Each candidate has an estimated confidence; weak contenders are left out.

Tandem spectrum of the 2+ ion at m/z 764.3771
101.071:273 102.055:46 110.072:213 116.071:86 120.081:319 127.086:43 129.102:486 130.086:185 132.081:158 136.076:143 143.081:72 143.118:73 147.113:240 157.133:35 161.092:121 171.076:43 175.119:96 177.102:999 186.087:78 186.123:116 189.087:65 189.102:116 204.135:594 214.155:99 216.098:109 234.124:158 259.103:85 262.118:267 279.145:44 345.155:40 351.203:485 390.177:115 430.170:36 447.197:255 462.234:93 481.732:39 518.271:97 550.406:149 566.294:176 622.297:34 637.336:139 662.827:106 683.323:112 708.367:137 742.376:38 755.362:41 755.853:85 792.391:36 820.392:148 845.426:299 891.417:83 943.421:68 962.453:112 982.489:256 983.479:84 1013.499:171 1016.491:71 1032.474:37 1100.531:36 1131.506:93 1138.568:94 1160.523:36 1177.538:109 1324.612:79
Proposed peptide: (cam)-FGQGVHHAASQFGK
Est. probability: 0.70
Neutral mass: 1526.740 Da
Assignments: imm Q 101.071, imm H 110.072, imm F 120.081, y(1)-H2O+ 129.102, y(1)-NH3+ 130.086, internal-AA 143.081, y(1)+ 147.113, a(1)+ 177.102, internal-GQ 186.087, y(2)-H2O+ 186.123, y(2)+ 204.135, internal-SQ 216.098, a(2)+ 234.124, b(2)+ 262.118, y(3)+ 351.203, b(3)+ 390.177, b(4)-NH3+ 430.170, b(4)+ 447.197, y(4)-NH3+ 462.234, b(9)++ 481.732, y(5)+ 566.294, y(6)+ 637.336, b(6)+ 683.323, y(7)+ 708.367, precursor-H2O++ 755.362, precursor-NH3++ 755.853, a(7)+ 792.391, b(7)+ 820.392, y(8)+ 845.426, b(8)+ 891.417, b(9)+ 962.453, y(9)+ 982.489, b(10)-NH3+ 1032.474, y(11)+ 1138.568, b(11)-NH3+ 1160.523, b(11)+ 1177.538, b(12)+ 1324.612

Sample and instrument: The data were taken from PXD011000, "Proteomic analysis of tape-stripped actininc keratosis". Organism: Homo sapiens. Sample conditions: material: skin stratum corneum (tape strip); clinical group: normal skin. Proteolytic enzyme: trypsin. These are HCD spectra acquired on Q Exactive.